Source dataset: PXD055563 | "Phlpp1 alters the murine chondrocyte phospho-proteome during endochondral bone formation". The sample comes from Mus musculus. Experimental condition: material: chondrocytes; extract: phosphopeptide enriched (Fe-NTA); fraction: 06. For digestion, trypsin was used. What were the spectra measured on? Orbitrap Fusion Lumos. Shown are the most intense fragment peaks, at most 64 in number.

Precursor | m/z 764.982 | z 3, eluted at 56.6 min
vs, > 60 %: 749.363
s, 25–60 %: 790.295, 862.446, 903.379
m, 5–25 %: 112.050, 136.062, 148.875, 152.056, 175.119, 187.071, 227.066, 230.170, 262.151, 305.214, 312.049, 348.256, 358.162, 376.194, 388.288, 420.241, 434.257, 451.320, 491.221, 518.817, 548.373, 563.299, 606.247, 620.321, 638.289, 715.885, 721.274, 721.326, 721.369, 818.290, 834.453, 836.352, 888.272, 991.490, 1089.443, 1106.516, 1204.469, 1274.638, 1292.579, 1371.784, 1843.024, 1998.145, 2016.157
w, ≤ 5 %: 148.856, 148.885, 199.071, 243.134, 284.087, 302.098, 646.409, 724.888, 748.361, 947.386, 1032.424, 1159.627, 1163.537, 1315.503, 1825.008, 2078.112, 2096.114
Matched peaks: 175.119 y(1), 262.151 y(2), 376.194 y(3), 491.221 y(4), 606.247 y(5), 721.274 y(6), 888.272 y(7), 434.257 b(1), 563.299 b(2), 620.321 b(3), 749.363 b(4), 862.446 b(5), 991.490 b(6), 1106.516 b(7), 1163.537 b(8), 1292.579 b(9), 790.295 y(7)-H3PO4, 903.379 y(8)-H3PO4, 1032.424 y(9)-H3PO4, 1089.443 y(10)-H3PO4, 1204.469 y(11)-H3PO4, 721.369 a(4), 834.453 a(5), 187.071 internal-EG, 243.134 internal-EL, 284.087 internal-EDG-H2O, 302.098 internal-EDG, 358.162 internal-LED, 305.214 tag ion
Likeliest peptide: (+304.21)-EEGELEDGEIS(+79.97)DDDNSR - 99%
Elemental formula: C81[13C]7H139N22[15N]2O45P; Calculated monoisotopic mass: 2291.9239 Da; Intensity explained: 63%; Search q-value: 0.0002; Species: Mus musculus; Order not shown by the fragments: none